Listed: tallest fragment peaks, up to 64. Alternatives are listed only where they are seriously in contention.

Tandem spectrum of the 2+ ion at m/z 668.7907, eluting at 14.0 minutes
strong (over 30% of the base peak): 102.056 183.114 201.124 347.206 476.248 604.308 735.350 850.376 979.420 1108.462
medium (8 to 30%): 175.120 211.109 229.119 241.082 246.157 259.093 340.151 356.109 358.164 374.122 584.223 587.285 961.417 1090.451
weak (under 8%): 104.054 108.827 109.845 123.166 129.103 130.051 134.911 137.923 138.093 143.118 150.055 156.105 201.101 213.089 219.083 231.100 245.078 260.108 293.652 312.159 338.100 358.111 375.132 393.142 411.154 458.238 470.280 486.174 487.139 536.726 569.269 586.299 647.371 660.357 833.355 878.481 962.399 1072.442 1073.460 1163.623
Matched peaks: 102.056 (a1); 104.054 (immonium M); 175.120 (y1); 201.124 (a2); 211.109 (b2-H2O); 213.089 (internal-ET-H2O); 229.119 (b2); 231.100 (internal-ET); 241.082 (internal-EE-H2O); 245.078 (internal-ED); 246.157 (y2); 259.093 (internal-EE); 260.108 (internal-MQ); 293.652 (y5-H2O++); 340.151 (b3-H2O); 347.206 (y3); 356.109 (internal-EED-H2O); 358.164 (b3); 374.122 (internal-EED); 375.132 (internal-DMQ); 458.238 (y4-H2O); 476.248 (y4); 584.223 (b5-H2O); 586.299 (y5-H2O); 587.285 (y5-NH3); 604.308 (y5); 735.350 (y6); 833.355 (y7-NH3); 850.376 (y7); 961.417 (y8-H2O); 962.399 (y8-NH3); 979.420 (y8); 1090.451 (y9-H2O); 1108.462 (y9)
First choice: EVEEDMQETAR 99%
PTMs: none
Chemical formula: C52H85N15O24S
Calculated monoisotopic mass: 1335.5613 Da
Residues whose order the peaks leave open: E1-V2

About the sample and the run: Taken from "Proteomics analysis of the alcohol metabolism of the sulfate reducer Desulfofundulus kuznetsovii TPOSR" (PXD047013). Source species: Desulfofundulus sp. TPOSR. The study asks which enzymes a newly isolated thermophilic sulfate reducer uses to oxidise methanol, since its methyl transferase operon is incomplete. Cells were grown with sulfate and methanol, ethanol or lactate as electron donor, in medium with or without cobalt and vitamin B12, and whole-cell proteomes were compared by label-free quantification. The sample: strain: TPOSR (DSM 110707); genome: GCF_011393055.1; material: cells; treatment: lactate (20 mM) as electron donor; time: mid-exponential phase. The peptides come from proteins digested with trypsin. How were the spectra acquired? On Orbitrap Exploris 480, using HCD.